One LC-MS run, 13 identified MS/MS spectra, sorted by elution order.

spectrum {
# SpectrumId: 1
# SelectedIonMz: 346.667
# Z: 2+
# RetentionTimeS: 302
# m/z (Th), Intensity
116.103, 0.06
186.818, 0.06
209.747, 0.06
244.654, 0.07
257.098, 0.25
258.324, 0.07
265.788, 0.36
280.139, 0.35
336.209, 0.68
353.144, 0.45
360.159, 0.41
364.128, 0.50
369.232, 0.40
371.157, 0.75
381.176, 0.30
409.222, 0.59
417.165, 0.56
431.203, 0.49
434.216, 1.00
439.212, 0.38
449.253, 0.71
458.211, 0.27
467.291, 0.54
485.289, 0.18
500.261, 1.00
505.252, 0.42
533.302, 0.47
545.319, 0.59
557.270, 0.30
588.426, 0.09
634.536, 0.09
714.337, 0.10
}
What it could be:
1. NSGTGEK (confidence 85%)
Peak identities:
417.165 b5
434.216 y4

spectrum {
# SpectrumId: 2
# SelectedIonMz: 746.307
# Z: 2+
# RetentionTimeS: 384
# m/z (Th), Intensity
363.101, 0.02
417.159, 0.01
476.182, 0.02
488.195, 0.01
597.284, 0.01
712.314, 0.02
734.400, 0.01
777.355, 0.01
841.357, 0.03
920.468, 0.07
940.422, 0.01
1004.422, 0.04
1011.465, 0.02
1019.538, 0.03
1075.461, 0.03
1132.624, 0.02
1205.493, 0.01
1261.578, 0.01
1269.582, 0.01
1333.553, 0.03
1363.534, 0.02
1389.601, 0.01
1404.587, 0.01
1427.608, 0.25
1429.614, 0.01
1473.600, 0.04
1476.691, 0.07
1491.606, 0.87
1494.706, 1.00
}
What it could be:
1. SAEEAYEDM(ox)M(ox)RK (confidence 90%)
Peak identities:
417.159 b4
488.195 b5
597.284 y4
712.314 y5
777.355 y6-CH4SO
841.357 y6
940.422 y7-CH4SO
1004.422 y7
1011.465 y8-CH4SO
1075.461 y8
1333.553 y10
1404.587 y11
1491.606 precursor

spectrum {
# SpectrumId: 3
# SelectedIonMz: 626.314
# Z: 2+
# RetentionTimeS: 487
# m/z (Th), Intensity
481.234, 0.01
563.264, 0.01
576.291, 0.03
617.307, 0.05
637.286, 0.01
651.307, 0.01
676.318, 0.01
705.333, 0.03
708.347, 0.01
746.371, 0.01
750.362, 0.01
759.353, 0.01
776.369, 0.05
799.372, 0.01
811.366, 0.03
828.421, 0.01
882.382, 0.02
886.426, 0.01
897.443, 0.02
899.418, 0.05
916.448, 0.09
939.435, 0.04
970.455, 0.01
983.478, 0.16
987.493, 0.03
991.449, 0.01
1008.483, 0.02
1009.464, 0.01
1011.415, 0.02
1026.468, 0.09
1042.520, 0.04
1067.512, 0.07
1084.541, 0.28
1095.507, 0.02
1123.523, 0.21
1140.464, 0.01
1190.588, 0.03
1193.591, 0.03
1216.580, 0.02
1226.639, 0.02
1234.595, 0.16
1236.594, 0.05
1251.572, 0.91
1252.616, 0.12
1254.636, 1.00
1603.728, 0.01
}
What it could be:
1. KPSYAEIC(cam)QR (confidence 90%)
Peak identities:
576.291 y4
617.307 precursor-H2O 2+
705.333 y5
759.353 y6-NH3
776.369 y6
939.435 y7
1026.468 y8
1123.523 y9

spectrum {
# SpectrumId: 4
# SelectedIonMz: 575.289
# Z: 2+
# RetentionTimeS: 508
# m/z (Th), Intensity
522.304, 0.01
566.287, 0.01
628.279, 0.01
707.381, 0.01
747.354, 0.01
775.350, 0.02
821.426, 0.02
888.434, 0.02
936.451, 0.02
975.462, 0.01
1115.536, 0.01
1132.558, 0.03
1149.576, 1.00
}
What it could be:
1. GRDNGQFLSR (confidence 90%)
Peak identities:
522.304 y4
566.287 precursor-H2O 2+
628.279 b6
707.381 y6
747.354 a7
775.350 b7
821.426 y7
888.434 b8
936.451 y8
975.462 b9
1149.576 precursor

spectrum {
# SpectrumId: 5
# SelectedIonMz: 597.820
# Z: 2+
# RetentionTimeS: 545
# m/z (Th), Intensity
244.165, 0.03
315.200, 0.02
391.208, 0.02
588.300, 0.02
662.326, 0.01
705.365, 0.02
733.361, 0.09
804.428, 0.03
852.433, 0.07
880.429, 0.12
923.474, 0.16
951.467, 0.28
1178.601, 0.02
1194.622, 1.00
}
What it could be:
1. YARPSSAFAPK (confidence 99%)
Peak identities:
244.165 y2
315.200 y3
391.208 b3
662.326 b6
705.365 a7
733.361 b7
804.428 y8
852.433 a8
880.429 b8
923.474 a9
951.467 b9
1194.622 precursor

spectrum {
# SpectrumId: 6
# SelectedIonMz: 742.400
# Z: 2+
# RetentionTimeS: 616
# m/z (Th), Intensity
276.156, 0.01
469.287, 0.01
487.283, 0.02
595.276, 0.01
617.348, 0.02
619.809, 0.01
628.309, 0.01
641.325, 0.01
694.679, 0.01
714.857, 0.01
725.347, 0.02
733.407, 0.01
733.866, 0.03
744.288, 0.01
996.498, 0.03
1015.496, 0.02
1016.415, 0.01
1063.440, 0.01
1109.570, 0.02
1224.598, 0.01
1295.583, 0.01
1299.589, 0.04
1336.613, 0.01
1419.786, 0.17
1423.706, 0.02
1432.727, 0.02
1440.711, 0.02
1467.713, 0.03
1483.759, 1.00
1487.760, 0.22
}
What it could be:
1. IAQRPGPM(ox)ELVEK (confidence 90%)
Peak identities:
276.156 y2
469.287 b4
617.348 y5
641.325 y11-H2O 2+
733.407 precursor-H2O 2+
996.498 b9
1015.496 y9
1109.570 b10

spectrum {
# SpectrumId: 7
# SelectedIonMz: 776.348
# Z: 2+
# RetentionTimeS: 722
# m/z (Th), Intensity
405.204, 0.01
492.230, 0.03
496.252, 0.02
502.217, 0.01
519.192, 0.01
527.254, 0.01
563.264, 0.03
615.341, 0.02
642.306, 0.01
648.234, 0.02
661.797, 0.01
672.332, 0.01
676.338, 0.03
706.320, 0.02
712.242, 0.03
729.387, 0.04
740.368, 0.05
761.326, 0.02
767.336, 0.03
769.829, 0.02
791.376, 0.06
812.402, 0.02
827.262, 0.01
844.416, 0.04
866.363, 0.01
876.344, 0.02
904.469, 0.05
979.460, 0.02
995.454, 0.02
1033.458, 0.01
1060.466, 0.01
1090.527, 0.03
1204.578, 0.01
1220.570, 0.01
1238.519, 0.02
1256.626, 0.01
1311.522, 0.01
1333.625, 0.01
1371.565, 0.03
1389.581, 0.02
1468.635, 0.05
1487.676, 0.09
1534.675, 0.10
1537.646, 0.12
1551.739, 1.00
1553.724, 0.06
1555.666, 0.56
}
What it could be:
1. AM(ox)ENGEIDLASEEK (confidence 90%)
Peak identities:
405.204 y3
492.230 y4
519.192 b5
563.264 y5
648.234 b6
676.338 y6
761.326 b7
767.336 precursor-H2O 2+
791.376 y7
876.344 b8
904.469 y8
1060.466 b10
1090.527 y10
1204.578 y11
1333.625 y12

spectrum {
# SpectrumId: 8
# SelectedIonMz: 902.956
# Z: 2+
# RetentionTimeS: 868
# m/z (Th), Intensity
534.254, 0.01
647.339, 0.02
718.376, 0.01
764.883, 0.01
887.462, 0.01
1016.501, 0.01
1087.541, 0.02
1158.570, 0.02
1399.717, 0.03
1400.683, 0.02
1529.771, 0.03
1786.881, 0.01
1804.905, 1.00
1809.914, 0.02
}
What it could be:
1. YLEQLAAETQEKEPR (confidence 90%)
Peak identities:
534.254 b4
647.339 b5
718.376 b6
764.883 y13 2+
887.462 y7
1016.501 y8
1087.541 y9
1158.570 y10
1399.717 y12
1804.905 precursor

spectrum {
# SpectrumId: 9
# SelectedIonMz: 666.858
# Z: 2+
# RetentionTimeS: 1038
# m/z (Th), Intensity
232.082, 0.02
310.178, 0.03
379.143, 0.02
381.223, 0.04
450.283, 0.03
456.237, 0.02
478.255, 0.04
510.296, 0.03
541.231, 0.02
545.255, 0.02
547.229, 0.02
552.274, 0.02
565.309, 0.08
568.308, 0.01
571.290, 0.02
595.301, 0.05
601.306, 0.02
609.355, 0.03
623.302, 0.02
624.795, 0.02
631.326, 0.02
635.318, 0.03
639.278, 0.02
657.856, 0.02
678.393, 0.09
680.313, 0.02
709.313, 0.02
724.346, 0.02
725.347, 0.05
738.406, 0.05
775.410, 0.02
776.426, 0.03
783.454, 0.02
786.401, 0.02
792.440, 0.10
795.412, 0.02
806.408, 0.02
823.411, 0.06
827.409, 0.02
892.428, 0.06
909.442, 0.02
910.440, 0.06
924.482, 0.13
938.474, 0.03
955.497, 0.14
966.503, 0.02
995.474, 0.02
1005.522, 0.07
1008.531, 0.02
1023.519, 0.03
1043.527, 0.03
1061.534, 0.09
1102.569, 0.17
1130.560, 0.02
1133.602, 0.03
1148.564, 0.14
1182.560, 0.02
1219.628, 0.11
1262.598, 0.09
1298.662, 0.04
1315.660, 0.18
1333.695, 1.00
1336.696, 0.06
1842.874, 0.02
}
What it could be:
1. LASHWEVSLYK (confidence 90%)
Peak identities:
310.178 y2
510.296 y4
595.301 b5
601.306 y10-H2O 2+
609.355 y5
657.856 precursor-H2O 2+
724.346 b6
738.406 y6
795.412 a7
823.411 b7
892.428 b8-H2O
910.440 b8
924.482 y7
1005.522 b9-H2O
1023.519 b9
1043.527 y8-H2O
1061.534 y8
1130.560 y9-H2O
1148.564 y9
1219.628 y10
Probable second peptide in the scan: AC(cam)FYNLDKFR, 2+, precursor 667.32. Ions: b3 379.143, y3 450.283, y4 565.309, y5 678.393, y6 792.440, y7 955.497, y8 1102.569, y9 1262.598

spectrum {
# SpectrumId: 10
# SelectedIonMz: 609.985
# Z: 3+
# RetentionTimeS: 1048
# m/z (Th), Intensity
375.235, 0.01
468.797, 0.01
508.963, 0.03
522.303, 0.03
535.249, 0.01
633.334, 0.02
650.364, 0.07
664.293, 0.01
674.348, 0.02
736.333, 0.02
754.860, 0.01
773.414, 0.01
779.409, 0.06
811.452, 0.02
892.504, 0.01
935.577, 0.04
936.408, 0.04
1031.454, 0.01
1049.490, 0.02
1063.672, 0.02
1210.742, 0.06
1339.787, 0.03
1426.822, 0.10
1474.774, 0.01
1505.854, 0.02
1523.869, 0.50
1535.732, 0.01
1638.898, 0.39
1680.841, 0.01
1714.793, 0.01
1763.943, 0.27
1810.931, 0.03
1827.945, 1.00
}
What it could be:
1. (ac)-M(ox)DPSEFKPTPLRVPR (confidence 99%)
Peak identities:
935.577 y8
1063.672 y9
1210.742 y10
1339.787 y11
1426.822 y12
1505.854 y13-H2O
1523.869 y13
1638.898 y14
1827.945 precursor

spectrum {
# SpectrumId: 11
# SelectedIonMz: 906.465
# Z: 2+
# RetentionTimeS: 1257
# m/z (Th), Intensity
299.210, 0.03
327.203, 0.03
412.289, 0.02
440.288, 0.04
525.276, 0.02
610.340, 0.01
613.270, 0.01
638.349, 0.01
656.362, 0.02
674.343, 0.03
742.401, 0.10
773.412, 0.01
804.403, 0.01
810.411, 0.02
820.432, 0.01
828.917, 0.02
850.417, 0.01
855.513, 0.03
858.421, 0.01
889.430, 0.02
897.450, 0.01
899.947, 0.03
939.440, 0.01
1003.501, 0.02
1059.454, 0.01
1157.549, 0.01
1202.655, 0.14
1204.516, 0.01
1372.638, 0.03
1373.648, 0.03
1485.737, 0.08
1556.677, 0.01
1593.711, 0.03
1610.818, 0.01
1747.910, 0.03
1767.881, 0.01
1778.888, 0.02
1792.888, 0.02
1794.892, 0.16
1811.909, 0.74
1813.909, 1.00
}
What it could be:
1. GVVAIRDGAYSLFDNSK (confidence 90%)
Peak identities:
299.210 a4
327.203 b4
440.288 b5
1202.655 b12
1485.737 y13

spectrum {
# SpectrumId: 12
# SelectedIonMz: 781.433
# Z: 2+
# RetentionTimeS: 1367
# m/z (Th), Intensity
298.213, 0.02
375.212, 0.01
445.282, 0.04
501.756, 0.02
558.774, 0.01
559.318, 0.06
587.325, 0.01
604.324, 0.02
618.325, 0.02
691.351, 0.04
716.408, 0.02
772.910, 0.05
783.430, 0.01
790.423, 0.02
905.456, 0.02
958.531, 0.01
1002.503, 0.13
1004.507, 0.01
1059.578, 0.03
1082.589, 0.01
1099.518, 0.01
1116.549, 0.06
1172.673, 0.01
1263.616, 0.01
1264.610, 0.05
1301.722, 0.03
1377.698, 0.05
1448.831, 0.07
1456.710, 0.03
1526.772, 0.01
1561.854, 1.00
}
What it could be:
1. IFELTELRDNLAK (confidence 90%)
Peak identities:
445.282 y4
604.324 b5
716.408 y6
772.910 precursor-NH3 2+
958.531 y8
1059.578 y9
1172.673 y10
1301.722 y11
Probable second peptide in the scan: LALFNPDVSWDRK, 2+, precursor 780.91. Ions: b3 298.213, y5 691.351, y6 790.423, y7 905.456, y8 1002.503, y9 1116.549, y10 1263.616

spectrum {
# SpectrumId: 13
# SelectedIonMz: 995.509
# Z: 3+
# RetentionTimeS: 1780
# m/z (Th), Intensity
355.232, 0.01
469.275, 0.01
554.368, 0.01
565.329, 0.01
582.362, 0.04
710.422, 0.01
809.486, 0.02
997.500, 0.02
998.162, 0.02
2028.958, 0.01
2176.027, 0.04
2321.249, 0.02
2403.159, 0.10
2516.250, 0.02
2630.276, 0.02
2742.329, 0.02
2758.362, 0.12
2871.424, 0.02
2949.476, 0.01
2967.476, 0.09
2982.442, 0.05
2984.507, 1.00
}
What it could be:
1. ILQNIQVFDFTFSPEEM(ox)KQLDALNK (confidence 90%)
Peak identities:
355.232 b3
469.275 b4
554.368 a5
565.329 b5-NH3
582.362 b5
710.422 b6
809.486 b7
2028.958 y17
2176.027 y18
2403.159 y20
2516.250 y21
2630.276 y22
2758.362 y23
2871.424 y24
2984.507 precursor

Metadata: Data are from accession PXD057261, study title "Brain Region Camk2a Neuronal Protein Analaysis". Species sampled: Mus musculus. Camk2a+ excitatory neurons in mice were labelled in vivo with a cell-type-specific BONCAT tool (mutant PheRS expressed under Camk2a-Cre), brain regions were dissected, and labelled nascent proteins were enriched and analysed by LC-MS. These runs compare cortex from a BONCAT transgenic mouse with a wild-type background control to identify labelled neuronal proteins. Brain tissue sonicated in urea/SDS lysis buffer, lipid and nucleic acid removal, pre-clearing, enrichment of azide-labelled proteins on DBCO agarose beads, digestion, desalting; nanoElute C18 25 cm, 32 min gradient, timsTOF Pro DDA-PASEF. Experimental condition: extract: BONCAT-labelled protein enrichment (DBCO beads). The protease used was trypsin. Which instrument? timsTOF Pro.